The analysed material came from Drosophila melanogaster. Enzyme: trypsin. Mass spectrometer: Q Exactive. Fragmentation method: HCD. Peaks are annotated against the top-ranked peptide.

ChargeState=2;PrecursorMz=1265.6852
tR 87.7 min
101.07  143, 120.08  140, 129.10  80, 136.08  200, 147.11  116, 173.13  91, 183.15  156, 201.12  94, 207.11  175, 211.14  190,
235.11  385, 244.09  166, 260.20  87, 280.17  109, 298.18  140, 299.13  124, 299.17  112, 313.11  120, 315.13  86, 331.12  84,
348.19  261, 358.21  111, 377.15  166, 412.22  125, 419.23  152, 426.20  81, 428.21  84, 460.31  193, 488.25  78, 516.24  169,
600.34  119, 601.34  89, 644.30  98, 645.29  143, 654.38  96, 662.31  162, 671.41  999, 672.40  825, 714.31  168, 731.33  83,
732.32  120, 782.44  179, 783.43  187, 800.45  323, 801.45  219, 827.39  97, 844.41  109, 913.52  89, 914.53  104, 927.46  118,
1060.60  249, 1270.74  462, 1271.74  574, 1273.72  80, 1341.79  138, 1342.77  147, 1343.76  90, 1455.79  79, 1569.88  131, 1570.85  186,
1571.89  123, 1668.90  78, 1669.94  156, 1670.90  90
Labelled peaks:
147.11: y1
260.20: y2
460.31: y4
671.41: y6
800.45: y7
913.52: y8
1060.60: y9
1270.74: y11
1341.79: y12
1569.88: y14
235.11: b2
348.19: b3
419.23: b4
662.31: b6
129.10: y1-H2O
654.38: y6-NH3
782.44: y7-H2O
516.24: b5-NH3
644.30: b6-H2O
645.29: b6-NH3
731.33: b7-H2O
732.32: b7-NH3
844.41: b8-H2O
207.11: a2
173.13: int(SI-CO)
183.15: int(PI-CO)
201.12: int(SI)
211.14: int(PI)
244.09: int(NE)
299.13: int(PNS)
299.17: int(LAN)
313.11: int(NES-H2O)
315.13: int(ANE)
331.12: int(NES)
358.21: int(PIF)
412.22: int(PNSL)
428.21: int(LANE)
600.34: int(PIFIE)
120.08: imm(F)
914.53: y8 13C
1271.74: y11 13C
Plausible peptides: {"SFLANESIVNNAPIFIEPNSLLK": "99%"}
Modified residues: none; Bonds covered: 14 of 22; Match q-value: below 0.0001; Taxon: Drosophila melanogaster; Order not shown by the fragments: S1-F2, N5-E6, S7-V9, P13-I14, P18-N19, S20-L21